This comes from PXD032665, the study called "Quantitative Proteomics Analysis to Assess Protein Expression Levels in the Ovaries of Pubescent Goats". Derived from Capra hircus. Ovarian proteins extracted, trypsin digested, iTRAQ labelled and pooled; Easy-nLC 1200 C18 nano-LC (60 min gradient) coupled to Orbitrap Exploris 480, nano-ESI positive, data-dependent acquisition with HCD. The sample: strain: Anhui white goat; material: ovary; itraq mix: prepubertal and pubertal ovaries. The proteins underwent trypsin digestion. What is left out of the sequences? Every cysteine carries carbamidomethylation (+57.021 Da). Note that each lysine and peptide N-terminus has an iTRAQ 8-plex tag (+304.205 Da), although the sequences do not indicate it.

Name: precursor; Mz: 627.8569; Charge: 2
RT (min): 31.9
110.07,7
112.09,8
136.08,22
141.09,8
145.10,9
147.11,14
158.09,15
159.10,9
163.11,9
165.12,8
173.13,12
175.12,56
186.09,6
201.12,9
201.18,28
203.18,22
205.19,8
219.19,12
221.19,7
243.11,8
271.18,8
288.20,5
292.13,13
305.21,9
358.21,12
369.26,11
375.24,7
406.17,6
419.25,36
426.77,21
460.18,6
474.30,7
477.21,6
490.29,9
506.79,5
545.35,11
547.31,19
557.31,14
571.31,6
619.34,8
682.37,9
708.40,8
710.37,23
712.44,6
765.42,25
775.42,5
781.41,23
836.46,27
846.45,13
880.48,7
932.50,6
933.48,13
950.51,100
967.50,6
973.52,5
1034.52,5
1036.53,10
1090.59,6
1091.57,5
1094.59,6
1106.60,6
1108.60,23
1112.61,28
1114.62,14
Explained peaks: 175.12 y1, 288.20 y2, 375.24 y3, 474.30 y4, 545.35 y5, 708.40 y6, 765.42 y7, 836.46 y8, 419.25 b1, 490.29 b2, 547.31 b3, 710.37 b4, 781.41 b5, 880.48 b6, 967.50 b7, 158.09 y1-17, 271.18 y2-17, 358.21 y3-17, 950.51 b7-17, 619.34 precursor-17^2+, 173.13 int. SL-28, 201.12 int. SL, 292.13 int. AGY, 112.09 imm. R-17, 136.08 imm. Y
Peptide: NAGYAVSLR
Certainty: 0.99
Mods: only the fixed ones
Molecular formula: C48[13C]7H91N16[15N]O16
Theoretical neutral mass: 1253.7035 Da
Error: -3.4 ppm
Share of listed intensity explained: 55%